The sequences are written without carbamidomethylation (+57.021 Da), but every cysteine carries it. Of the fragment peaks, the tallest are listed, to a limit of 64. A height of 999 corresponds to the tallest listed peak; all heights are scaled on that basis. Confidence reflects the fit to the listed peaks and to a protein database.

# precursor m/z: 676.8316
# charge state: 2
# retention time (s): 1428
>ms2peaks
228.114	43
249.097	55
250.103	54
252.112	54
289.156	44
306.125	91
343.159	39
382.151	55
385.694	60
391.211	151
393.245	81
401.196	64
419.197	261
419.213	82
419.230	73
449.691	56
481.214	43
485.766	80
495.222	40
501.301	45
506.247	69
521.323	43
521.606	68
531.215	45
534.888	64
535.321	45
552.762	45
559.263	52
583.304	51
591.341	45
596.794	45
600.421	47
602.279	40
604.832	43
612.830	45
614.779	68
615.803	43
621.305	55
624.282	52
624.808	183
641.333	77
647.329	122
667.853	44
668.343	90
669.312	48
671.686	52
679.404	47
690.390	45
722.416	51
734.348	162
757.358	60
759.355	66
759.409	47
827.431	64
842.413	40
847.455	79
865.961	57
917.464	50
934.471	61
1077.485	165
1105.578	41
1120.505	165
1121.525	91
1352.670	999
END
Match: [-17.0265]-QHGISISNDAATR [98%]
Mods: cyclisation to pyroglutamate on the N-terminus
Precursor mass error: +0.4 ppm
Bonds covered: 6 of 12
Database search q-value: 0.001
Precursor neutral mass: 1351.649 Da
Residues whose order the peaks leave open: S5-I6, S7-A11, T12-R13
Peak annotations:
b2 249.097
b3 306.125
b4-18 401.196
b4 419.197
b10-17^2 495.222
b6-17 602.279
y12^2 621.305
y7 734.348
y9 934.471
b11 1077.485

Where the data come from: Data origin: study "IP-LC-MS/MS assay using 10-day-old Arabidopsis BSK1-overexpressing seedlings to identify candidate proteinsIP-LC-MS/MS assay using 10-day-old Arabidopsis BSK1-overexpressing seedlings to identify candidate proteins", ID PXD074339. The sample was prepared from Arabidopsis thaliana. Experimental condition: material: seedlings; time: 10 days; extract: anti-GFP immunoprecipitation. The proteins were cleaved with trypsin. Tandem mass spectra were obtained on timsTOF Pro by means of CID fragmentation.